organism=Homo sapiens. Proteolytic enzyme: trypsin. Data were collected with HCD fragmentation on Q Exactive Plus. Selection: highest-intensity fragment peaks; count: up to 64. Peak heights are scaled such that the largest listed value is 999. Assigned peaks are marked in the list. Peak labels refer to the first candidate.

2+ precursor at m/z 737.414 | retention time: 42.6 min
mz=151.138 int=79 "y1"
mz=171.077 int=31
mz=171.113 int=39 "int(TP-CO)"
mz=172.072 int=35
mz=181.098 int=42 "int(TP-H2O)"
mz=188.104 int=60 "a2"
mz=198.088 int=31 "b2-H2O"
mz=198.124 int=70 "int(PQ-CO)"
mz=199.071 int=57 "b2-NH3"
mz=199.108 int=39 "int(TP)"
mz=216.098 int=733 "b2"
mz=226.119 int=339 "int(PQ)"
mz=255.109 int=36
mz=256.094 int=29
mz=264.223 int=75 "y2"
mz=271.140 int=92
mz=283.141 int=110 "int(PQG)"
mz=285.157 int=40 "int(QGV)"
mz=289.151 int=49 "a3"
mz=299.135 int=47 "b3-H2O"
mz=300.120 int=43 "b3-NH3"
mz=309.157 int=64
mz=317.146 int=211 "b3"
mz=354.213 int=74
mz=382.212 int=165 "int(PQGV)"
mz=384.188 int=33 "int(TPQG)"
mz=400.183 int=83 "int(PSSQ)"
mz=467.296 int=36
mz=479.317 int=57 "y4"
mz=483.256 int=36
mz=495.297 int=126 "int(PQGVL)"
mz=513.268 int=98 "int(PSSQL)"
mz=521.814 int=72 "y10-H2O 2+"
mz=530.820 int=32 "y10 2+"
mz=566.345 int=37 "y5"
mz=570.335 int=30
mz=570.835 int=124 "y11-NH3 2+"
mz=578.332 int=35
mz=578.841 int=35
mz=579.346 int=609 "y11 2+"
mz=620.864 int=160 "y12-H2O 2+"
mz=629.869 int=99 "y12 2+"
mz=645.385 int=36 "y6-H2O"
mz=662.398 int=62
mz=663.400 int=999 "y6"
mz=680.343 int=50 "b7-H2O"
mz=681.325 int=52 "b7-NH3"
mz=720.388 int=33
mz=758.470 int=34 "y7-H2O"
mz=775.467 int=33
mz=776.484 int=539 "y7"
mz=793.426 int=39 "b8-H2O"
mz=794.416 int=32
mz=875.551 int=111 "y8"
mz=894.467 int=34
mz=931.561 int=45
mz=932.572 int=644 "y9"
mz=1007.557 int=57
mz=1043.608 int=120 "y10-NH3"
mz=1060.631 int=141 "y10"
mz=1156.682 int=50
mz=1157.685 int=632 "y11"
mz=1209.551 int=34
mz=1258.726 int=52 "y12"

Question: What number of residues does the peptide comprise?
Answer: Length: 14 residues.

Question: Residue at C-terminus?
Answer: K = lysine.

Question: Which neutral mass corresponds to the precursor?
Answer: 1472.813 Da, where the mass equals 2 times (m/z − 1.00728).

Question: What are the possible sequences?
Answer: TNTPQGVLPSSQLK[Label:2H(4)]
ID confidence: near certain, 99%
Not ruled out: none

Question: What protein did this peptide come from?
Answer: Cyclin-dependent kinase 13 (CDK13, Q14004), residues 1056 to 1069.

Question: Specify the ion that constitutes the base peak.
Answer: That peak, m/z 663.400, is y6: the last 6 residues (PSSQLK), charge 1+.